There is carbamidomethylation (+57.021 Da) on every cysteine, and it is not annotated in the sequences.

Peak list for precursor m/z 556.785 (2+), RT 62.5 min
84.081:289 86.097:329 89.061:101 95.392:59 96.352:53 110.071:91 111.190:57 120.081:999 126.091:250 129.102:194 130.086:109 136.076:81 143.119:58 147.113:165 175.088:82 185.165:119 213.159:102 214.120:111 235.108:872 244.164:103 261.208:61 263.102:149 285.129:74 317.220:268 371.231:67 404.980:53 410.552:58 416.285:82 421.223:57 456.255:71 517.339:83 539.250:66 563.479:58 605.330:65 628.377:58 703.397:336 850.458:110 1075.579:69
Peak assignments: 147.113 = y1, 317.220 = y2, 416.285 = y3, 517.339 = y4, 703.397 = y6, 850.458 = y7, 263.102 = b2, 129.102 = y1-18, 130.086 = y1-17, 628.377 = y5-18, 235.108 = a2, 371.231 = internal-TVK[Acetyl], 84.081 = Imm-K-17, 120.081 = Imm-F, 126.091 = Imm-K(ac)-17, 143.119 = Imm-K(ac)
Peptide matches:
1. DFFGETVK[Acetyl]K - leaning
2. DFFDAEIKK - doubtful
Measured neutral mass: 1111.555 Da

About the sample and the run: Source species: Mus musculus. Sample conditions: strain: 3T3-L1; material: differentiating adipocyte cells; extract: acetyl-lysine peptide immunoaffinity enrichment. Digestion was done with trypsin. What were the spectra measured on? Q Exactive HF.